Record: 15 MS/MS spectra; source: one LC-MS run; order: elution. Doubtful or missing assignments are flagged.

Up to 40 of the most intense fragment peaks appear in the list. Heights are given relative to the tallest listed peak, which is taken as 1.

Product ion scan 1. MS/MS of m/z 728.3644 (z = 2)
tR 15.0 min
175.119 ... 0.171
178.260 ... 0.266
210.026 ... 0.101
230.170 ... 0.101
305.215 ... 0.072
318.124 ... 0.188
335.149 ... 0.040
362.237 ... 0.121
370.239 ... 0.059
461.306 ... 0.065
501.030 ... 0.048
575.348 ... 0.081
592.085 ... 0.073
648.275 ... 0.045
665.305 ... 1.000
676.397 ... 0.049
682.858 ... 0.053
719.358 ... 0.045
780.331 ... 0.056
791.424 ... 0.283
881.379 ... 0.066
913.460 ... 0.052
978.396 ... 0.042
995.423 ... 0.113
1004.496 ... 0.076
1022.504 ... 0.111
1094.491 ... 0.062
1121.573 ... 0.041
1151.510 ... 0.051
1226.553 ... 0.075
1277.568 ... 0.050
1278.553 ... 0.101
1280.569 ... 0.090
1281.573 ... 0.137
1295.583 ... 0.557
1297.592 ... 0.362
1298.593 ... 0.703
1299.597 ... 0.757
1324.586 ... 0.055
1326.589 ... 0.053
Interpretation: [TMTpro]-GVNTDSGSVC[Carbamidomethyl]R 0.99
Calculated mass: 1454.7108 Da
Error: +2.3 ppm
Protein: Xaa-Pro dipeptidase (Pepd, Q11136)
Ion assignments: y1 175.119; y2 335.149; y6 665.305; y7 780.331; y8 881.379; y9 995.423; y10 1094.491; b1 362.237; b2 461.306; b3 575.348; b4 676.397; b5 791.424; b8 1022.504; b9 1121.573; y2-NH3 318.124; y6-NH3 648.275; y9-NH3 978.396; b8-H2O 1004.496; p-H2O++ 719.358; cleaved tag 305.215

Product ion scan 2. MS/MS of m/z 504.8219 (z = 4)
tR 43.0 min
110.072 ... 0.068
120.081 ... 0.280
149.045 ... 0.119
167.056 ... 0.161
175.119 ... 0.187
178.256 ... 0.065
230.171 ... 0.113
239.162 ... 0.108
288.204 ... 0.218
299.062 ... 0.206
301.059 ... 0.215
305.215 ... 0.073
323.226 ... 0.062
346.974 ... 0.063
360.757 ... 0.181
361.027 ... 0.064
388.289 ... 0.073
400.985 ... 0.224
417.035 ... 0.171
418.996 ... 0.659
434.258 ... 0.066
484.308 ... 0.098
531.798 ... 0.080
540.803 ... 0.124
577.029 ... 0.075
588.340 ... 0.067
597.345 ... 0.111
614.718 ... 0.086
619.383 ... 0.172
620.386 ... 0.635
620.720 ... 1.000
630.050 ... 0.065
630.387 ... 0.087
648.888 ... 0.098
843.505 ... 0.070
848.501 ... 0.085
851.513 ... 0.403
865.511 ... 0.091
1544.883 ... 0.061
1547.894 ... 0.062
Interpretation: [TMTpro]-K[TMTpro]TEITDK[TMTpro]LR 0.90
Calculated mass: 2015.2561 Da
Error: +1.2 ppm
Protein: RuvB-like 1 (Ruvbl1, P60122)
Ion assignments: y1 175.119; y2 288.204; y3++ 360.757; b3++ 484.308; b6++ 648.888; b7+++ 577.029; b8+++ 614.718; cleaved tag 305.215

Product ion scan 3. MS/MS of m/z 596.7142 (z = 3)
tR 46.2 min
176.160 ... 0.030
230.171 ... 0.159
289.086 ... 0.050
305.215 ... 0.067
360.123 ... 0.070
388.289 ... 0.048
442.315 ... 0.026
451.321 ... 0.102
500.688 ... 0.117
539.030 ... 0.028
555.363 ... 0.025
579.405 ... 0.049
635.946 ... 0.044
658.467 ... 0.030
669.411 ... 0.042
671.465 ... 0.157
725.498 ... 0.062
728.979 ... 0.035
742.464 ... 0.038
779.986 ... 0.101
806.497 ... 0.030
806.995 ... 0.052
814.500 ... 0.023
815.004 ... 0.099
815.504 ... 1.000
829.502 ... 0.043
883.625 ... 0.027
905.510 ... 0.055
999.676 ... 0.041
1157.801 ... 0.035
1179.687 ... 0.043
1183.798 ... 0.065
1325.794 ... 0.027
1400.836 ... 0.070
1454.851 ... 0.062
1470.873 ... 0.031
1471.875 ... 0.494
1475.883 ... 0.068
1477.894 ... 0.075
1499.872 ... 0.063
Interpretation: [Acetyl]-MDAIK[TMTpro]K[TMTpro]K[TMTpro] 0.90
Calculated mass: 1787.1161 Da
Error: +2.6 ppm
Ion assignments: y1 451.321; y2 883.625; y2++ 442.315; y3++ 658.467; y5+++ 500.688; y6+++ 539.030; b2 289.086; b3 360.123; b5 905.510; b6++ 669.411; cleaved tag 305.215

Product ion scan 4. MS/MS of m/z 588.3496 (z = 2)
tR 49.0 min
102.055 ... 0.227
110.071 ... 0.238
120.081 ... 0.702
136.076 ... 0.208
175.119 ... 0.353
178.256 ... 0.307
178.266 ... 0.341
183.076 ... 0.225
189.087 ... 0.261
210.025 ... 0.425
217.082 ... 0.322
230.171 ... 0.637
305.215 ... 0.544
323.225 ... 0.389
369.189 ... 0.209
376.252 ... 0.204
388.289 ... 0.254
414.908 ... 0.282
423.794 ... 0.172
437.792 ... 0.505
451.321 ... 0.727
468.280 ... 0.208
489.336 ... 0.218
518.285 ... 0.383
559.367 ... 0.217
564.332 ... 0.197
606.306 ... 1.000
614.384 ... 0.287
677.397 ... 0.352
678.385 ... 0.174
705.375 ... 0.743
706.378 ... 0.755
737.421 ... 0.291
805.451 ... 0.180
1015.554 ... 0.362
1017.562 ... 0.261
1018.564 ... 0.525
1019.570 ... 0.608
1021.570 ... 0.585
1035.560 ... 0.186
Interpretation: [TMTpro]-MLQIPNR 0.80; or other 0.20
Ion assignments: y1 175.119; b3 677.397; y3-NH3 369.189; cleaved tag 305.215

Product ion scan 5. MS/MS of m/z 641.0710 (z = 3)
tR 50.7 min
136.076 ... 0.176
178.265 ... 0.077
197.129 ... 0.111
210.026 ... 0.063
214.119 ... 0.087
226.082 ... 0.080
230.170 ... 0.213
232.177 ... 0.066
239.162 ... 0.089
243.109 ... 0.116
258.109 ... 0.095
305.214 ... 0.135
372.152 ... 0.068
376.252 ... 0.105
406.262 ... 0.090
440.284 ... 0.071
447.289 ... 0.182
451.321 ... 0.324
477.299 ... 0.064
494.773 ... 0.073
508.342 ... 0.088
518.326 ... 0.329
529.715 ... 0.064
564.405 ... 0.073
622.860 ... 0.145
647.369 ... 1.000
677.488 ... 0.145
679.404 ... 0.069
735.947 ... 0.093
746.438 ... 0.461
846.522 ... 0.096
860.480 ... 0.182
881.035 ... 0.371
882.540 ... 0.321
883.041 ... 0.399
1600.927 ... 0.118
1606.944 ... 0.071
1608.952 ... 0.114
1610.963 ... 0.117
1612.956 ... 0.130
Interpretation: [TMTpro]-TAYGK[TMTpro]DLIK[TMTpro] 0.99
Calculated mass: 1920.1866 Da
Error: +2.4 ppm
Protein: Annexin A11 (Anxa11, P97384)
Ion assignments: y1 451.321; y2 564.405; y3 677.488; b1 406.262; b2 477.299; b6++ 622.860; b7++ 679.404; b8++ 735.947; Imm-Y 136.076; cleaved tag 305.214

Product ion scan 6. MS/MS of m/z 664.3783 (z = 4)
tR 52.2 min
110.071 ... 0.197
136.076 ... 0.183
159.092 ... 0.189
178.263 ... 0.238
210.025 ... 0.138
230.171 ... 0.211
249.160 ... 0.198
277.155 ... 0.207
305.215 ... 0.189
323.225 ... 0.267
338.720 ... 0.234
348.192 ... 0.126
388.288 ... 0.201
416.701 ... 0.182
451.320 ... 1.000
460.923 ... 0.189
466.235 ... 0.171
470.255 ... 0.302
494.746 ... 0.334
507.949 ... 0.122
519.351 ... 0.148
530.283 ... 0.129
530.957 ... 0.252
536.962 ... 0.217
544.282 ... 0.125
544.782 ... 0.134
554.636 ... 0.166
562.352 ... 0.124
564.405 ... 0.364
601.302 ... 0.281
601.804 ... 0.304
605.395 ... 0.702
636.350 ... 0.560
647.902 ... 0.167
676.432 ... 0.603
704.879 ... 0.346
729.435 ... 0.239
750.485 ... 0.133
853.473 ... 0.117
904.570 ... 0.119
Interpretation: [TMTpro]-GK[TMTpro]C[Carbamidomethyl]TTDHISAAGPWLK[TMTpro] 0.99
Calculated mass: 2653.4832 Da
Error: +0.3 ppm
Protein: Aconitate hydratase, mitochondrial (Aco2, Q99KI0)
Ion assignments: y1 451.320; y2 564.405; y3 750.485; b6++ 636.350; b7++ 704.879; b7+++ 470.255; b8+++ 507.949; b9+++ 536.962; Imm-H 110.071; Imm-W 159.092; cleaved tag 305.215

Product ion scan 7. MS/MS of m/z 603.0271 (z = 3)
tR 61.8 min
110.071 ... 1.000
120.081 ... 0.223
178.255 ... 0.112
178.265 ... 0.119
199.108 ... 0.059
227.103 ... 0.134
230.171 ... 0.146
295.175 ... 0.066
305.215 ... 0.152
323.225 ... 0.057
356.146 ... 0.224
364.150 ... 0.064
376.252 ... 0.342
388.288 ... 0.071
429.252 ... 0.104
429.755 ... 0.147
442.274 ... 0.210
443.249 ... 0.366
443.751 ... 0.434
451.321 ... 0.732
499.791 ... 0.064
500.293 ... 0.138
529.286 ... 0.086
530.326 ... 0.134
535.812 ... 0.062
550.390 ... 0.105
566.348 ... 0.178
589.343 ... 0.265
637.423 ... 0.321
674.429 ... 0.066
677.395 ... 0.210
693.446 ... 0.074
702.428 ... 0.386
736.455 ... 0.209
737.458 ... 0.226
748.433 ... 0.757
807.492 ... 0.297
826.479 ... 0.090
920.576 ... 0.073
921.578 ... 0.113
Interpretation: [TMTpro]-HFLPEEISVK[TMTpro] 0.99
Calculated mass: 1806.0537 Da
Error: +3.2 ppm
Protein: Heat shock protein beta-6 (Hspb6, Q5EBG6)
Ion assignments: y1 451.321; y2 550.390; y3 637.423; b1 442.274; b2 589.343; b2++ 295.175; b3 702.428; b6++ 529.286; a3 674.429; internal-PE-CO 199.108; internal-PE 227.103; internal-PEE 356.146; Imm-H 110.071; Imm-F 120.081; cleaved tag 305.215
Further peaks fit a co-eluting peptide: [TMTpro]-APGFAHLAGLDK[TMTpro] (3+), giving b3 530.326; y2 566.348; b4 677.395; y4 736.455; b5 748.433; y5 807.492; y6 920.576

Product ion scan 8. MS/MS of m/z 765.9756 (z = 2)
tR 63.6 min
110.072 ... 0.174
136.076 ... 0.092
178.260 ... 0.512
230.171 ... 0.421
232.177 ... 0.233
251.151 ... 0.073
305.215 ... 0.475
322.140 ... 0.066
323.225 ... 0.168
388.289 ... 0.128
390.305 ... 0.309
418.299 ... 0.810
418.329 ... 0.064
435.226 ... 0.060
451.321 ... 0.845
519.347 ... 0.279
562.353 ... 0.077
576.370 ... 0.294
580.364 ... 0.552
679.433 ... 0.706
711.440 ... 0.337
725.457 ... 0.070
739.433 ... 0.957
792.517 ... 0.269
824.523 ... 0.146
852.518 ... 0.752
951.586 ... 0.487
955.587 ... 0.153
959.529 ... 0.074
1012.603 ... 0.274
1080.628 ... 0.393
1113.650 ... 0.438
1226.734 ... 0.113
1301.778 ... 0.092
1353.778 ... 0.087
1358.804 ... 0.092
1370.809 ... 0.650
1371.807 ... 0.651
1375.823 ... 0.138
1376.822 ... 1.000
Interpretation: [TMTpro]-LTGYIVEK[TMTpro] 0.35; or [TMTpro]-ITGYLVEK[TMTpro] 0.30; or [TMTpro]-ITGYIVEK[TMTpro] 0.30
Ion assignments (best match): y1 451.321; y2 580.364; y3 679.433; y4 792.517; y5 955.587; y6 1012.603; y7 1113.650; b1 418.299; b2 519.347; b3 576.370; b4 739.433; b5 852.518; b6 951.586; b7 1080.628; y2-H2O 562.353; a1 390.305; a4 711.440; a5 824.523; internal-TGY 322.140; internal-TGYI 435.226; Imm-Y 136.076; cleaved tag 305.215

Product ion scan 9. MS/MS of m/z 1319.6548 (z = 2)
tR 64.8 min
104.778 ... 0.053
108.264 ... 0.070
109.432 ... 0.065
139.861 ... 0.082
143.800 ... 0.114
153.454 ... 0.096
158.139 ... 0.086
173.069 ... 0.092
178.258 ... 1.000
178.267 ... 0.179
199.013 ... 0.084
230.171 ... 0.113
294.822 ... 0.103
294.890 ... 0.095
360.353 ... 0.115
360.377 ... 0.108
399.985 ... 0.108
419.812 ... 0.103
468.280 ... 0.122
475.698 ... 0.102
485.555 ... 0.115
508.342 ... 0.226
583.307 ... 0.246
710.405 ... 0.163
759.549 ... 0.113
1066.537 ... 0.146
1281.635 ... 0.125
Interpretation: [TMTpro]-YDATM[Oxidation]VEINPMVEDSDGK[TMTpro] 0.90
Calculated mass: 2637.2799 Da
Error: +5.7 ppm
Protein: Succinate--CoA ligase [ADP-forming] subunit beta, mitochondrial (Sucla2, Q9Z2I9)
Ion assignments: y2 508.342; y4 710.405; y9 1281.635; b1 468.280; b2 583.307; b7-CH4SO 1066.537

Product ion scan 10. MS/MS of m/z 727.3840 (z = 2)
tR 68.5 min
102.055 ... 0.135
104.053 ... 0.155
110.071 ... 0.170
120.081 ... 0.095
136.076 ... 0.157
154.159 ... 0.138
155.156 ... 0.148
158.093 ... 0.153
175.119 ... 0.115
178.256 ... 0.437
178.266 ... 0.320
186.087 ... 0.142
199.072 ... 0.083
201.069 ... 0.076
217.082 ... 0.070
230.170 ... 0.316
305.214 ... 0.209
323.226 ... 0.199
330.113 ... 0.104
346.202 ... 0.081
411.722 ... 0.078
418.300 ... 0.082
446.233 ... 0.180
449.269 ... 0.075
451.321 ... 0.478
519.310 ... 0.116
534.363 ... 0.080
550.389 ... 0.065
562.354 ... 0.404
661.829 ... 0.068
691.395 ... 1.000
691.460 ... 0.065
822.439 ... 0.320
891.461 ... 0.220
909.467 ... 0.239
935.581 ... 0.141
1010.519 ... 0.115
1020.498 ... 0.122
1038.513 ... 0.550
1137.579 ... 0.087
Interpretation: [TMTpro]-SGIEMSEVNAL 0.99
Calculated mass: 1452.7455 Da
Error: +5.5 ppm
Protein: Peroxisome biogenesis factor 2 (Pex2, Q91YZ5)
Ion assignments: b2 449.269; b3 562.354; b4 691.395; b5 822.439; b6 909.467; b7 1038.513; b8 1137.579; b6-H2O 891.461; b7-H2O 1020.498; a3 534.363; a7 1010.519; internal-NA-CO 158.093; internal-NA 186.087; internal-SE-H2O 199.072; internal-SE 217.082; Imm-E 102.055; Imm-M 104.053; cleaved tag 305.214

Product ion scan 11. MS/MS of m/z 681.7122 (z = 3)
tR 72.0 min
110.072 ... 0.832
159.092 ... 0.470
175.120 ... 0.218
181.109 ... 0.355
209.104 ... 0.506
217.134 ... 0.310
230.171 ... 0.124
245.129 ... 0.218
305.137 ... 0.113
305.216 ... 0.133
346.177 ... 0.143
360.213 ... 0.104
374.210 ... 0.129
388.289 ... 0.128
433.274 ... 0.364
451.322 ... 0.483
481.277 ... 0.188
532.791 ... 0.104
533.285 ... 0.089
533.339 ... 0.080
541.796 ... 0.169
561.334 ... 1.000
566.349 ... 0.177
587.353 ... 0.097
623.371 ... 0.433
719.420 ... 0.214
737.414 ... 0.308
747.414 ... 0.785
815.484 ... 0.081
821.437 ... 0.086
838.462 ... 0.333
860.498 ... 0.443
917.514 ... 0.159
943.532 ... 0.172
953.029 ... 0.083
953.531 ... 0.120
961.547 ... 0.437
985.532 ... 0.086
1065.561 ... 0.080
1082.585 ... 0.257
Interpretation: [TMTpro]-QQWITPFTNGDK[TMTpro] 0.99
Calculated mass: 2042.1082 Da
Error: +3.2 ppm
Protein: Short-chain specific acyl-CoA dehydrogenase, mitochondrial (Acads, Q07417)
Ion assignments: y1 451.322; y2 566.349; y3 623.371; y4 737.414; y5 838.462; y6 985.532; y7 1082.585; y7++ 541.796; b1 433.274; b2 561.334; b3 747.414; b4 860.498; b5 961.547; y5-NH3 821.437; y7-NH3 1065.561; y7-H2O++ 532.791; y7-NH3++ 533.285; b5-H2O 943.532; a2 533.339; a3 719.420; internal-PF-CO 217.134; internal-PF 245.129; internal-TPF 346.177; Imm-W 159.092; cleaved tag 305.216

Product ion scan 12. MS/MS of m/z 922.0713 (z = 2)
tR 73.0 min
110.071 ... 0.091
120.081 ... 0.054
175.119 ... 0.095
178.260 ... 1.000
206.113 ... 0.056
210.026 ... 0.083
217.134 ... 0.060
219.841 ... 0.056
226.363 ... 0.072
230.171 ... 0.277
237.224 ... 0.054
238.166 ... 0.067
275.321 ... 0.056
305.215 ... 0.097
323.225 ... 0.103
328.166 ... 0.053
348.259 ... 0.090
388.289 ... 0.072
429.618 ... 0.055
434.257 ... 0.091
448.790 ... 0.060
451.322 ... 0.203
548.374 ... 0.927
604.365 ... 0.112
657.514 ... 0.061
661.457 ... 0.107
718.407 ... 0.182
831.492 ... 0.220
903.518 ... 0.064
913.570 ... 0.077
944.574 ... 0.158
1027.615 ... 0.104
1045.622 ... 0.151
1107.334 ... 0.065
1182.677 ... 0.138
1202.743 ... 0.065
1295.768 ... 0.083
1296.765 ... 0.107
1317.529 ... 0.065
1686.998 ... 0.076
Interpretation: [TMTpro]-EGINILTHLPK[TMTpro] 0.99
Calculated mass: 1842.1224 Da
Error: +3.1 ppm
Protein: Complement C5 (C5, P06684)
Ion assignments: y1 451.322; y2 548.374; y3 661.457; b1 434.257; b3 604.365; b4 718.407; b5 831.492; b6 944.574; b7 1045.622; b8 1182.677; b9 1295.768; b7-H2O 1027.615; Imm-H 110.071; cleaved tag 305.215; b9 M+1 1296.765

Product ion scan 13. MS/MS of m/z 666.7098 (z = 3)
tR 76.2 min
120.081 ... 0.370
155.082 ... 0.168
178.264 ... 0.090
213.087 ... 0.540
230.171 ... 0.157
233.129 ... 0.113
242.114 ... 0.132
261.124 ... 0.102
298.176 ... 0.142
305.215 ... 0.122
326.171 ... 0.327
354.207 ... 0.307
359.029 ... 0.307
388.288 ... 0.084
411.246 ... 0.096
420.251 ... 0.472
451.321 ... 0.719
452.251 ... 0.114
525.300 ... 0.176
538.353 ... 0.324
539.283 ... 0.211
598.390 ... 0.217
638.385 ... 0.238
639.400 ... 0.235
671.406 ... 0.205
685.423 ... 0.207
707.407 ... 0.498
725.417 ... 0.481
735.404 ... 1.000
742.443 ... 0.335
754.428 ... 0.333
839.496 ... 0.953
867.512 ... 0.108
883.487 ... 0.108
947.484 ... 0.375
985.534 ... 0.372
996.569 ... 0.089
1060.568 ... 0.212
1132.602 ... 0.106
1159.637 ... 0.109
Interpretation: [TMTpro]-M[Oxidation]SPVPDLVPGSFK[TMTpro] 0.90
Calculated mass: 1997.1153 Da
Error: -3.9 ppm
Ion assignments: y1 451.321; y2 598.390; y3 685.423; y4 742.443; y5 839.496; y5++ 420.251; b1 452.251; b2 539.283; b4 735.404; b6 947.484; b7 1060.568; b8 1159.637; y4-NH3 725.417; y5-H2O++ 411.246; b4-CH4SO 671.406; b6-CH4SO 883.487; b7-CH4SO 996.569; a4 707.407; internal-PG 155.082; internal-PD 213.087; internal-PGS 242.114; internal-PDL 326.171; Imm-F 120.081; cleaved tag 305.215

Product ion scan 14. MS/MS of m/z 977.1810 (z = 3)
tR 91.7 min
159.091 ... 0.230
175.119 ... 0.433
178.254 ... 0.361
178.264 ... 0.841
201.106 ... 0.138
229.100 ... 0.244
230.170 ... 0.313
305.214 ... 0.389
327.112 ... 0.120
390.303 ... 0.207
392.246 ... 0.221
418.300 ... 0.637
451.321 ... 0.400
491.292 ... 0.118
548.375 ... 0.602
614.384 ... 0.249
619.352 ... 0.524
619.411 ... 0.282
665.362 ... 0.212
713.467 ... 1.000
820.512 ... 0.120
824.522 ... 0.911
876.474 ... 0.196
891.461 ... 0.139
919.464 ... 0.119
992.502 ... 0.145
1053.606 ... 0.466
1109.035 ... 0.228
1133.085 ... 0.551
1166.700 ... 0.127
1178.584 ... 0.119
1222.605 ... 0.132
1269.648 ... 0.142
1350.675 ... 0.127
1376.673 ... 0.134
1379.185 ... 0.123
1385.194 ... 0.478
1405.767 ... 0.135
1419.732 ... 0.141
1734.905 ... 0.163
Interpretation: [TMTpro]-SLC[Carbamidomethyl]PETWPMWAGRPQDGVAVLVR 0.90
Calculated mass: 2928.5063 Da
Error: +5.1 ppm
Protein: Unconventional myosin-Ic (Myo1c, Q9WTI7)
Ion assignments: y1 175.119; y7 713.467; y10 1053.606; y16++ 876.474; y20++ 1133.085; y22++ 1269.648; b1 392.246; b3 665.362; b5 891.461; b6 992.502; b7 1178.584; b16++ 1109.035; b19++ 1222.605; y16-NH3 1734.905; Imm-W 159.091; cleaved tag 305.214

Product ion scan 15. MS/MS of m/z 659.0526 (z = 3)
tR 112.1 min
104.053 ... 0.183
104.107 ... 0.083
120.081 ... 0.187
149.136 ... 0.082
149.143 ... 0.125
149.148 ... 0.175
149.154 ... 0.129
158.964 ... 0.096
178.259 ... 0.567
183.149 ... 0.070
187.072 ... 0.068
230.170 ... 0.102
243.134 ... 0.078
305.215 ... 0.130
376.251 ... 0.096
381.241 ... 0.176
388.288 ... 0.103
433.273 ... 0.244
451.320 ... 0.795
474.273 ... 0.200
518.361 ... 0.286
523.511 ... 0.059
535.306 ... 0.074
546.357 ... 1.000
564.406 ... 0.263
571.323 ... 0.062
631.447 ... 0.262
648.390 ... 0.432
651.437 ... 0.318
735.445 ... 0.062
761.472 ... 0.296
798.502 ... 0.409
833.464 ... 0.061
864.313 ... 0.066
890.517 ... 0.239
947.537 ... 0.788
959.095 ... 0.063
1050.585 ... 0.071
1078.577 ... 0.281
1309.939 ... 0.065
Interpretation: [TMTpro]-ETLLEGMVFSLK[TMTpro] 0.99
Calculated mass: 1974.1357 Da
Error: +0.1 ppm
Protein: Low density lipoprotein receptor adapter protein 1 (Ldlrap1, Q8C142)
Ion assignments: y1 451.320; y2 564.406; y3 651.437; y4 798.502; b2 535.306; b3 648.390; b4 761.472; b5 890.517; b6 947.537; b7 1078.577; a7 1050.585; internal-EG 187.072; internal-LE 243.134; Imm-M 104.053; Imm-F 120.081; cleaved tag 305.215

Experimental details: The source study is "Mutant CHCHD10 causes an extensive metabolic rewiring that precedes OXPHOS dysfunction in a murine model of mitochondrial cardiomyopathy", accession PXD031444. Species of origin: Mus musculus. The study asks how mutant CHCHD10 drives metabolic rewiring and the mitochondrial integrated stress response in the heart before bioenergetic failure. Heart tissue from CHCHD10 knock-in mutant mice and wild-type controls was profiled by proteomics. Sample conditions: material: heart. Protease: trypsin. Instrument: Orbitrap Fusion Lumos (fragmentation by HCD).